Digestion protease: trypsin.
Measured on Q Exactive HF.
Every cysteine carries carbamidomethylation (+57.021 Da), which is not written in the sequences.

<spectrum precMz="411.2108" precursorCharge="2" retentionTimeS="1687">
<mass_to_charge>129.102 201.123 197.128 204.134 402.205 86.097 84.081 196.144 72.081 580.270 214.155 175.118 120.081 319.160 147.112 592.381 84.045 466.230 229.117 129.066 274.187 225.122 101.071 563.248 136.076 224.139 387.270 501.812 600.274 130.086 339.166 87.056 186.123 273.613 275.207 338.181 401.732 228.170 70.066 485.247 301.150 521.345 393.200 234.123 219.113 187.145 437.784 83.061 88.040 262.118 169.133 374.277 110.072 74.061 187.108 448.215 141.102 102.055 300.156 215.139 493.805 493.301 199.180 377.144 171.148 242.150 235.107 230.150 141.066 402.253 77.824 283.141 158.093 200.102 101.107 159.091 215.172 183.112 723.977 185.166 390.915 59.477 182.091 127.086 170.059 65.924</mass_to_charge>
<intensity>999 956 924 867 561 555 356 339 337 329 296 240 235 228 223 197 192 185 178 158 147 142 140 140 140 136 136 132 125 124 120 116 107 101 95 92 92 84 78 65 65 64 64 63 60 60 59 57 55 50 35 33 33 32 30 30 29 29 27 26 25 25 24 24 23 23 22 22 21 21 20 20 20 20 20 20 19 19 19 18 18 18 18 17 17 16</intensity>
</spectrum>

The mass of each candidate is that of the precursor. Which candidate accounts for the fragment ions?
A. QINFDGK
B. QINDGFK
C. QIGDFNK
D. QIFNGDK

Answer: A (QINFDGK). Count the b and y ions that match: 6 for A, 4 for B, 3 for C and 4 for D.

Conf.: 0.99
Peak assignments:
| m/z | ion |
|---|---|
| 147.112 | y1 |
| 204.134 | y2 |
| 319.160 | y3 |
| 466.230 | y4 |
| 580.270 | y5 |
| 242.150 | b2 |
| 129.102 | y1-H2O |
| 130.086 | y1-NH3 |
| 186.123 | y2-H2O |
| 187.108 | y2-NH3 |
| 301.150 | y3-H2O |
| 448.215 | y4-H2O |
| 563.248 | y5-NH3 |
| 224.139 | b2-H2O |
| 225.122 | b2-NH3 |
| 338.181 | b3-H2O |
| 339.166 | b3-NH3 |
| 485.247 | b4-H2O |
| 600.274 | b5-H2O |
| 101.071 | a1 |
| 214.155 | a2 |
| 402.205 | precursor-H2O^2 |
| 377.144 | internal NFD |
| 84.045 | imm(Q-NH3) |
| 84.081 | imm(K-NH3) |
| 86.097 | imm(L/I) |
| 87.056 | imm(N) |
| 88.040 | imm(D) |
| 101.107 | imm(K) |
| 120.081 | imm(F) |